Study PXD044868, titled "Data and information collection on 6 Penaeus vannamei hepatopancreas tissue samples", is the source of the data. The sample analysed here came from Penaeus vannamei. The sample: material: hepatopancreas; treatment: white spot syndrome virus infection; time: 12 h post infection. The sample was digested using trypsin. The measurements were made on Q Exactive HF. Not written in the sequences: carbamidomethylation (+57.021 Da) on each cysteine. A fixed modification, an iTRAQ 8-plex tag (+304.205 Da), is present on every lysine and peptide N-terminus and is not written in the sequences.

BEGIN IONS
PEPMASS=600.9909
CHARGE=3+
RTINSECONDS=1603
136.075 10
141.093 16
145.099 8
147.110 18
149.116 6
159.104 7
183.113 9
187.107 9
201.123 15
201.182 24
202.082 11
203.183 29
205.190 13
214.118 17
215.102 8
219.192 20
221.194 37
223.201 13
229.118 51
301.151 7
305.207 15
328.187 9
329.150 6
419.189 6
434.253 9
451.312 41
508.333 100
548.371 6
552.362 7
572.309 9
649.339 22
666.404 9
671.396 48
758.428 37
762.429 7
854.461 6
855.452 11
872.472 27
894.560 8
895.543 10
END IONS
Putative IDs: {"GGTELGQGMNTK": 0.85}
Molecular formula: C61[13C]14H129N21[15N]2O25S; Theoretical neutral mass: 1799.9661 Da; Precursor mass error: -8.5 ppm; Share of listed intensity explained: 13%; Observed mass: 1799.951 Da; Order not fixed by the main ion series: G1-E4, G6-Q7, G8-M9
Fragment annotation:
451.312: y1 +K
552.362: y2 +T
666.404: y3 +N
854.461: y5 +GM
649.339: b4
762.429: b5 +L